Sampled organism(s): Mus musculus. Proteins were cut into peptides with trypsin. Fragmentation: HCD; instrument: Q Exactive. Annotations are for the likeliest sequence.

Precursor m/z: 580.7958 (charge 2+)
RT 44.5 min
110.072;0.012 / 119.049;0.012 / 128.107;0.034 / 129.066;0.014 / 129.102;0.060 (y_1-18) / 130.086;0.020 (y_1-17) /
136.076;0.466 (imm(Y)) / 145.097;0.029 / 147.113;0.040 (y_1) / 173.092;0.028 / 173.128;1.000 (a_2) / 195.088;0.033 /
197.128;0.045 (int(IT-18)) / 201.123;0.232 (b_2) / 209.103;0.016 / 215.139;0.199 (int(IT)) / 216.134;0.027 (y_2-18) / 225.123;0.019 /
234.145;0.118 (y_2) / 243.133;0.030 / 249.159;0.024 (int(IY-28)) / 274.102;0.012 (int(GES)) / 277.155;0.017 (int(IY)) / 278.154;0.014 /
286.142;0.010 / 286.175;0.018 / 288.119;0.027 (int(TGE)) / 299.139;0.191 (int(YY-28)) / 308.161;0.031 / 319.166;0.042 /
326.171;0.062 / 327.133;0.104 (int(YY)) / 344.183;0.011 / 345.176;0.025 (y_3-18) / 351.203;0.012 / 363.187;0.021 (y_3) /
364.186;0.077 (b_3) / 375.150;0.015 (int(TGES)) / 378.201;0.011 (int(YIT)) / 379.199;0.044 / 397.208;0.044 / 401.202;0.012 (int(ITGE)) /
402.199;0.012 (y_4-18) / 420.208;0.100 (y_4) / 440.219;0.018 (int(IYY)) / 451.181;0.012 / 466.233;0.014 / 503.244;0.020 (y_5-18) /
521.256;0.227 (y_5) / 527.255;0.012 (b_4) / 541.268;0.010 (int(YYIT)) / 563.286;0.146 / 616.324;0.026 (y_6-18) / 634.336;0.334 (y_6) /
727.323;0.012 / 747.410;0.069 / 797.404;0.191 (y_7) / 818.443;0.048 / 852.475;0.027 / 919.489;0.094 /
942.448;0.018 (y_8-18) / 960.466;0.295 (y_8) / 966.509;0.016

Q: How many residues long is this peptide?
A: Number of residues: 10.

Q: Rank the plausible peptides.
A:
* SIYYITGESK (near certain)
Apparently also in the isolation window: EITALAPSTMK/2 at m/z 581.31, with 243.133 b_2; 278.154 y_2; 344.183 b_3; 379.199 y_3; 466.233 y_4; 563.286 y_5; 747.410 y_7; 818.443 y_8; 919.489 y_9